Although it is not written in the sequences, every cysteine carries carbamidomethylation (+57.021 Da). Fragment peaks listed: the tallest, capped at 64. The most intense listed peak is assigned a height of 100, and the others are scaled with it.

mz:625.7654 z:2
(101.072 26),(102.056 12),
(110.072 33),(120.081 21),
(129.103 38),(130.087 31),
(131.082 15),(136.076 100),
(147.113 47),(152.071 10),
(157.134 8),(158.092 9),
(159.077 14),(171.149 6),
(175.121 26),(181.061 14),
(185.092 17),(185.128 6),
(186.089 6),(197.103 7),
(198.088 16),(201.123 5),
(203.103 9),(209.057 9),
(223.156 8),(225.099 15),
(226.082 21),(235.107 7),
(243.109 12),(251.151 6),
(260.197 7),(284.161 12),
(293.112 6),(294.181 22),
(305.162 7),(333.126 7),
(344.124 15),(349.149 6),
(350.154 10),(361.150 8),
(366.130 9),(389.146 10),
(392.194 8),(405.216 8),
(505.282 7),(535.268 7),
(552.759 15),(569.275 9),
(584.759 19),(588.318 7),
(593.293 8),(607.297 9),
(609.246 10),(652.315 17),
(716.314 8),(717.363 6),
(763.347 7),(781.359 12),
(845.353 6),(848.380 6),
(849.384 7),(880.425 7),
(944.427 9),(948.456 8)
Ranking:
- QNYEM(ox)M(ox)QFK: almost certain
PTMs: oxidation on M5 and oxidation on M6
Molecular formula: C53H79N13O18S2
Calculated monoisotopic mass: 1249.5107 Da
Precursor error: +4.4 ppm
Bond coverage: 6 of 8
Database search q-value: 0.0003
Protein match: Aminopeptidase-like protein AC3.5 (AC3.5, Q17405)
Stretches of unproven order: Q1-N2, M6-Q7
Ions assigned: 101.072 a1, 102.056 imm E, 120.081 imm F, 129.103 y1-H2O, 130.087 y1-NH3, 136.076 imm Y, 147.113 y1, 225.099 b2-H2O, 226.082 b2-NH3, 243.109 b2, 294.181 y2, 389.146 b3-NH3, 405.216 y3-NH3, 569.275 y4, 652.315 y5-CH4SO, 716.314 y5, 781.359 y6-CH4SO, 845.353 y6

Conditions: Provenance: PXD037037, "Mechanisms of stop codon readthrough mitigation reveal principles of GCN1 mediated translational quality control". Organisms in this study: Caenorhabditis elegans and Homo sapiens. Proteins were subjected to digestion with trypsin. The fragmentation method was HCD, and the measurements were made on Q Exactive HF.